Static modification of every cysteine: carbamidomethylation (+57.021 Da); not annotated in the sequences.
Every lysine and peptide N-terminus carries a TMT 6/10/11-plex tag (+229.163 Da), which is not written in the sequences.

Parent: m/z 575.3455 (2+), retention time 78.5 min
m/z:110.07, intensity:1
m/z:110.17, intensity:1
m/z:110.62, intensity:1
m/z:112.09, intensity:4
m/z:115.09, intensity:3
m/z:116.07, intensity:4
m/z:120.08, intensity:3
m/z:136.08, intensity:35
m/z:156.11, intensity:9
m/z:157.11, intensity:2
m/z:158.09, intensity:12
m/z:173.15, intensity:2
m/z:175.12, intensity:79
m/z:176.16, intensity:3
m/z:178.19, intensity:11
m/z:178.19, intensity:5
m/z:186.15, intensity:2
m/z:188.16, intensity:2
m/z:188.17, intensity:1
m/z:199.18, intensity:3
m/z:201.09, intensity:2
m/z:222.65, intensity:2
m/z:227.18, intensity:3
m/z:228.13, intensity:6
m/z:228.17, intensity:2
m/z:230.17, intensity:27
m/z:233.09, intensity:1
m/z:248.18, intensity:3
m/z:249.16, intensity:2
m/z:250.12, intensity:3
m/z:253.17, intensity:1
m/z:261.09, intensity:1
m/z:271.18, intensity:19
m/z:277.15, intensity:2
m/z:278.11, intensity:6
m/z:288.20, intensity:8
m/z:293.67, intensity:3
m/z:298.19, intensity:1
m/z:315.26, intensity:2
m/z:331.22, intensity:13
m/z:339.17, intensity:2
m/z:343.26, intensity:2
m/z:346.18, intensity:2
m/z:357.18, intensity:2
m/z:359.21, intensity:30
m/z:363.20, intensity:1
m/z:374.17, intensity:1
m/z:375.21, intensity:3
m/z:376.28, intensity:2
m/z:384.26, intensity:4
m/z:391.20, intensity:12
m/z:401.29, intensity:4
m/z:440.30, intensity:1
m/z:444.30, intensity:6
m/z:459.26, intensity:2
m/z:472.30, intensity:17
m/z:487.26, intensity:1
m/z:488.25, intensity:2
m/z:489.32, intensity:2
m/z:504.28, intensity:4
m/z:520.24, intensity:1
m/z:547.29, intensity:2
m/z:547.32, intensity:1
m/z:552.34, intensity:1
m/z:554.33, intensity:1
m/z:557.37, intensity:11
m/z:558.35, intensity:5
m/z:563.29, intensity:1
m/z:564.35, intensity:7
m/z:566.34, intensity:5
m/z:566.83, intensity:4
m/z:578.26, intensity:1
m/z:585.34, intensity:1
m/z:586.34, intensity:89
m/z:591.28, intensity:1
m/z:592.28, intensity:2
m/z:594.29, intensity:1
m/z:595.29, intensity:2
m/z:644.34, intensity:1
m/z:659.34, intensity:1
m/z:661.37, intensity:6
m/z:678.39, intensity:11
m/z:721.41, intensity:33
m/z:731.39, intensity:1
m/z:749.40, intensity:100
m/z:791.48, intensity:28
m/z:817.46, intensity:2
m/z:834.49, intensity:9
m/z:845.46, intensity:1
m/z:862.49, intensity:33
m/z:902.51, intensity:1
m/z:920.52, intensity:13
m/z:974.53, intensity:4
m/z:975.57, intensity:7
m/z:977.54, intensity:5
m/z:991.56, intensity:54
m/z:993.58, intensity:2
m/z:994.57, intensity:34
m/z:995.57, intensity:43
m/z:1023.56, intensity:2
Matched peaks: 175.12 y1 +R, 288.20 y2 +L, 401.29 y3 +I, 564.35 y4 +Y, 678.39 y5 +N, 791.48 y6 +I, 359.21 b1 +E, 472.30 b2 +I, 586.34 b3 +N, 749.40 b4 +Y, 862.49 b5 +I, 975.57 b6 +L, 157.11 y1-H2O, 158.09 y1-NH3, 271.18 y2-NH3, 384.26 y3-NH3, 547.32 y4-NH3, 661.37 y5-NH3, 731.39 b4-H2O, 845.46 b5-NH3, 331.22 a1, 444.30 a2, 558.35 a3, 721.41 a4, 834.49 a5, 566.34 precursor-H2O 2+, 566.83 precursor-NH3 2+, 199.18 internal IL-CO, 227.18 internal IL, 228.13 internal IN, 249.16 internal YI-CO, 250.12 internal NY-CO, 277.15 internal YI, 278.11 internal NY, 391.20 internal INY, 504.28 internal INYI, 112.09 imm. R-NH3, 136.08 imm. Y, 230.17 tag ion
Rank 1: EINYILR
Certainty: almost certain, 98%
Not ruled out: none found
Chemical formula: C50[13C]4H89N12[15N]O14
Matched intensity: 70%
From protein: E3 ubiquitin-protein ligase HUWE1 (HUWE1, Q7Z6Z7)
Location: 1866-1872
Precursor neutral mass: 1148.676 Da
Order not shown by the fragments: none

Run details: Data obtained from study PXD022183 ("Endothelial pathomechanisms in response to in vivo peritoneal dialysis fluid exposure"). Sample: Homo sapiens. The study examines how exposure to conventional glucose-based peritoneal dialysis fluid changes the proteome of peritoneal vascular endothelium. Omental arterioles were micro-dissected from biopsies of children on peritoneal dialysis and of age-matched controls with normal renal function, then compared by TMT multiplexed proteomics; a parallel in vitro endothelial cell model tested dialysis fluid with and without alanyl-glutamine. The peptides result from digestion with trypsin. Acquired on Q Exactive with HCD.